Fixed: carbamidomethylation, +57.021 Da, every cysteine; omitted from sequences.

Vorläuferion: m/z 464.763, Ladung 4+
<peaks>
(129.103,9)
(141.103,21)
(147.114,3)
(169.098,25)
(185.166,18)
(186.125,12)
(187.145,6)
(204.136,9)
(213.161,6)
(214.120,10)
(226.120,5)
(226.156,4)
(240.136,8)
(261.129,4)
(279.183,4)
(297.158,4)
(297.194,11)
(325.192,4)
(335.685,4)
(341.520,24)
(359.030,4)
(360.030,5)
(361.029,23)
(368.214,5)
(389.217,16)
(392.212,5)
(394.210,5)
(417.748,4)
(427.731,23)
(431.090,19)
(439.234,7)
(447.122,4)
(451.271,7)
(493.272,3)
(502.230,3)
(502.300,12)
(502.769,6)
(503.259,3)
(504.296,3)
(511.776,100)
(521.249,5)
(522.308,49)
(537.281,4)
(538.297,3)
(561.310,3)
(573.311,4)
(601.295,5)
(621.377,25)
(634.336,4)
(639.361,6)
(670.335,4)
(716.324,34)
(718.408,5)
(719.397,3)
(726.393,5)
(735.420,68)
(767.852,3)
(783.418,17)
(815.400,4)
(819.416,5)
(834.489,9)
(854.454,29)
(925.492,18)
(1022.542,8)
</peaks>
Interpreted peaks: {"y1": 147.114, "y2": 204.136, "y4": 389.217, "y5": 502.300, "y6": 639.361, "y7": 726.393, "y8": 783.418, "y8^2+": 392.212, "y9": 854.454, "y9^2+": 427.731, "y10": 925.492, "y11": 1022.542, "y11^2+": 511.776, "y11^3+": 341.520, "y12^2+": 561.310, "b2": 226.156, "b3": 297.194, "b5": 451.271, "b6": 522.308, "b7": 621.377, "b8": 735.420, "b8^2+": 368.214, "b9": 834.489, "b9^2+": 417.748, "y1-H2O": 129.103, "y2-H2O": 186.125, "y11-H2O^2+": 502.769, "y11-NH3^2+": 503.259, "b3-H2O": 279.183, "b6-H2O": 504.296, "internal PA-CO": 141.103, "internal PA": 169.098, "internal VN": 214.120, "internal APG": 226.120, "internal PAA": 240.136, "internal APGA": 297.158, "internal PGAV": 325.192, "internal PAPGA": 394.210, "internal PGAVN": 439.234, "internal PAAGSH": 521.249}
Peptide: KPAPGAVNVPAAGSHLGQGK - high
Modifications: none; Calculated monoisotopic mass: 1855.0064 Da; Cleavages seen: 16 of 19; Protein: G2 and S phase-expressed protein 1 (GTSE1, Q9NYZ3); Protein positions: 282-301; Measured neutral mass: 1855.023 Da

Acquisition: Species sampled: Homo sapiens. Ions fragmented via HCD.